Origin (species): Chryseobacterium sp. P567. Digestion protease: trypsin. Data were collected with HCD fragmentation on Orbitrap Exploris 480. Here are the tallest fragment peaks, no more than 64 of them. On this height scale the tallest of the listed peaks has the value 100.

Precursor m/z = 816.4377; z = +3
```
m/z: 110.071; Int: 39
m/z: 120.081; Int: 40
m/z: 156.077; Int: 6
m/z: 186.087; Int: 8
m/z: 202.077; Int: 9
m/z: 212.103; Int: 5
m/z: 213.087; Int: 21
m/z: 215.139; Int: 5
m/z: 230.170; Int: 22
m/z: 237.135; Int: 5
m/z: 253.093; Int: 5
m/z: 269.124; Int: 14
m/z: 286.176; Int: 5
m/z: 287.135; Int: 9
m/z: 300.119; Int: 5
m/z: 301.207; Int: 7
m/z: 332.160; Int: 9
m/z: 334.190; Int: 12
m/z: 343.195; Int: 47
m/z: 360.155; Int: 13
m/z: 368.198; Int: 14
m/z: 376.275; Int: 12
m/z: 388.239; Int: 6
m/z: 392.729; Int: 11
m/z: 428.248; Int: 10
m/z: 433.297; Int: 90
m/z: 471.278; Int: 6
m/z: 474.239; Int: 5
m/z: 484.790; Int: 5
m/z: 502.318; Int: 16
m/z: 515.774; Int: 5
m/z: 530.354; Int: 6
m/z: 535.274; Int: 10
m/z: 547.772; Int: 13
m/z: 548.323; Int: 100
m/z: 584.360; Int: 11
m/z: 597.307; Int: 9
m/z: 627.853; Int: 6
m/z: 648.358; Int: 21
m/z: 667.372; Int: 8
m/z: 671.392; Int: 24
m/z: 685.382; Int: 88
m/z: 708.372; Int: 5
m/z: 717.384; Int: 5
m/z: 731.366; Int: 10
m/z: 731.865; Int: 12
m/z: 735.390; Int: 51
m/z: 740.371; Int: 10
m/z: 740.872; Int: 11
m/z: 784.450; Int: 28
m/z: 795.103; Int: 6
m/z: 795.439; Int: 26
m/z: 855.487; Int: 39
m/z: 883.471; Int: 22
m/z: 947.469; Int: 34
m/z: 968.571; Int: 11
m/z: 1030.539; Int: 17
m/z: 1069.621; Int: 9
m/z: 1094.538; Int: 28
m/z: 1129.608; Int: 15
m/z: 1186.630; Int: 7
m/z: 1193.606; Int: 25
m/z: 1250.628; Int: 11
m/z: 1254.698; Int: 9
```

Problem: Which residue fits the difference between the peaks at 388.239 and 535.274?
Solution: A residue mass of 147.035, that of methionine (M) with oxidation, matches the observed gap of 147.035.

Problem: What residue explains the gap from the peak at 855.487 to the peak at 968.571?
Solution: Observed difference: 113.084. Matching residue: leucine or isoleucine (L/I). Residue mass: 113.084.

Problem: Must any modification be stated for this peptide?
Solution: Yes. Modification list: a TMT 6/10/11-plex tag on the N-terminus, oxidation on M3, deamidation on N17 and a TMT 6/10/11-plex tag on K19.

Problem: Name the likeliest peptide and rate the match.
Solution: (+229.16)-ASM(+15.99)ISPDFVGQTIAVHN(+0.98)GK(+229.16) 0.99

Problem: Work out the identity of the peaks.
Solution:
m/z 110.071: immonium H
m/z 120.081: immonium F
m/z 186.087: int GQ
m/z 213.087: int PD
m/z 215.139: int TI
m/z 230.170: cleaved tag
m/z 237.135: int VH
m/z 253.093: int HN(+0.98)
m/z 269.124: int GQT-H2O
m/z 286.176: int TIA
m/z 287.135: int GQT
m/z 300.119: int SPD
m/z 301.207: b1
m/z 343.195: y4^2+
m/z 360.155: int PDF
m/z 376.275: y1
m/z 388.239: b2
m/z 392.729: y5^2+
m/z 428.248: y6^2+
m/z 433.297: y2
m/z 471.278: b3-CH4SO
m/z 484.790: y7^2+
m/z 535.274: b3
m/z 548.323: y3
m/z 584.360: b4-CH4SO
m/z 627.853: y10^2+
m/z 648.358: b4
m/z 667.372: y4-H2O
m/z 671.392: b5-CH4SO
m/z 685.382: y4
m/z 717.384: b5-H2O
m/z 735.390: b5
m/z 784.450: y5
m/z 795.103: parent-CH4SO^3+
m/z 855.487: y6
m/z 883.471: b7-CH4SO
m/z 947.469: b7
m/z 968.571: y7
m/z 1030.539: y17^2+
m/z 1069.621: y8
m/z 1094.538: b8
m/z 1129.608: b9-CH4SO
m/z 1186.630: b10-CH4SO
m/z 1193.606: b9
m/z 1250.628: b10
m/z 1254.698: y10

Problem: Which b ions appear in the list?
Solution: b1, b2, b3, b4, b5, b7, b8, b9 and b10.